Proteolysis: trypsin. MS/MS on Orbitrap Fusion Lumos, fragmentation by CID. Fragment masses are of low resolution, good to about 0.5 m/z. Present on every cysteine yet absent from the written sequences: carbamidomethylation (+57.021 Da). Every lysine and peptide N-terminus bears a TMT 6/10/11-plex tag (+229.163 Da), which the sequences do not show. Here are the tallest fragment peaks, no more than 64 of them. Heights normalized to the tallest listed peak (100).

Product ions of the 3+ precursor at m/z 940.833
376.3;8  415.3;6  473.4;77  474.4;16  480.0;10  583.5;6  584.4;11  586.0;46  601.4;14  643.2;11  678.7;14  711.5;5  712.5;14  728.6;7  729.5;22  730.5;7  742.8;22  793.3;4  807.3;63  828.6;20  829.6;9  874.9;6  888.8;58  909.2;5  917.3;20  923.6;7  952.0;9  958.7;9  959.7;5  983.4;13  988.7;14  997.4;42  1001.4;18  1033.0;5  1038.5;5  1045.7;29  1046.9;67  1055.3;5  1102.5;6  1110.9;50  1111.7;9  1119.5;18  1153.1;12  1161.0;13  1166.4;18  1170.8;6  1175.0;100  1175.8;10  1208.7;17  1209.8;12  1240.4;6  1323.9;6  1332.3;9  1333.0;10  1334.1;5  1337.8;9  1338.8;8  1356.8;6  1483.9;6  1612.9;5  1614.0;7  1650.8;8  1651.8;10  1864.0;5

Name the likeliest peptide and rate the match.
IKEEPDNAQEYGCVQQPK 0.99

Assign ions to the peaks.
  1175.0 b(16)++
  473.4 y(2)+
  1046.9 b(14)++
  807.3 b(10)++
  888.8 b(11)++
  1110.9 b(15)++
  586.0 b(6)++
  997.4 b(13)++
  1045.7 y(7)+
  729.5 y(4)+
  742.8 b(9)++
  917.3 b(12)++
  828.6 y(5)+
  1208.7 y(8)+
  474.4 y(2)+ isotope
  678.7 b(8)++
  712.5 y(4)-NH3+
  988.7 y(6)+
  601.4 y(3)+
  1209.8 y(8)+ isotope
  584.4 y(3)-NH3+
  643.2 b(7)++
  480.0 b(4)++
  1651.8 y(12)+ isotope
  958.7 b(4)+
  1337.8 y(9)+
  376.3 y(1)+
  1650.8 y(12)+
  730.5 y(4)+ isotope
  1170.8 b(6)+
  1483.9 b(9)+
  583.5 y(3)-H2O+
  711.5 y(4)-H2O+
  1612.9 b(10)+
  959.7 b(4)+ isotope